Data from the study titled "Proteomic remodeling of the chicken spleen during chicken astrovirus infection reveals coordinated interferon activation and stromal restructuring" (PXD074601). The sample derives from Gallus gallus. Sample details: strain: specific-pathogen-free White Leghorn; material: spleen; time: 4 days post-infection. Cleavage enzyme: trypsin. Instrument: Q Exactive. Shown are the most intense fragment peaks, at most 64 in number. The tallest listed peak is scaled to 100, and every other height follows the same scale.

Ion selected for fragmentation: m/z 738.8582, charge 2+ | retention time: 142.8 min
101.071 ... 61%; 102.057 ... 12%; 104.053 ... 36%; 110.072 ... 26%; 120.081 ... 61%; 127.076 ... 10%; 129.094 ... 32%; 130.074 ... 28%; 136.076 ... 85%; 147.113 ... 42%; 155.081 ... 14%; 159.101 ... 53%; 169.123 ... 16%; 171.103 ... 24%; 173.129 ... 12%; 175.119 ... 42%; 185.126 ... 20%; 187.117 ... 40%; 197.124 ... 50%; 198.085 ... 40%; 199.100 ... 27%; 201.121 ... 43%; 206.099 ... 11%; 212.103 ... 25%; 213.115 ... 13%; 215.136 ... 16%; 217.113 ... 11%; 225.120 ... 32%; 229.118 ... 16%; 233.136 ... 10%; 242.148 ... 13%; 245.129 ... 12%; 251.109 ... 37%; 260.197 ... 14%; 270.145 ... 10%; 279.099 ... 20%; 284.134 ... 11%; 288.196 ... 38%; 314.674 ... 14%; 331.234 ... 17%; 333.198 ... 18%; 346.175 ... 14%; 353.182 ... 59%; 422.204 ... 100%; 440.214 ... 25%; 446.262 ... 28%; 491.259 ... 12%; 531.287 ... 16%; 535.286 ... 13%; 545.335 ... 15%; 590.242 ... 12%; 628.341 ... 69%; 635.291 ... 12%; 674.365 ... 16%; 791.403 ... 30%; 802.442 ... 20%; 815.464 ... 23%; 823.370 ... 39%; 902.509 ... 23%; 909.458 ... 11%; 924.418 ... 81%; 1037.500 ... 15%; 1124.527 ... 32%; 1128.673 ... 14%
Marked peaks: 147.11 = y1 | 260.20 = y2 | 331.23 = y3 | 446.26 = y4 | 545.34 = y5 | 823.37 = y7 | 924.42 = y8 | 1037.50 = y9 | 1124.53 = y10 | 353.18 = b3 | 440.21 = b4 | 422.20 = b4-H2O | 535.29 = b5-H2O | 101.07 = imm Q
Proposed peptide: (pyro)-QIQSLTC(mmts)EVDALK
Assignment confidence: 99%
Matched intensity: 30%; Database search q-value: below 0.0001; Observed mass: 1475.702 Da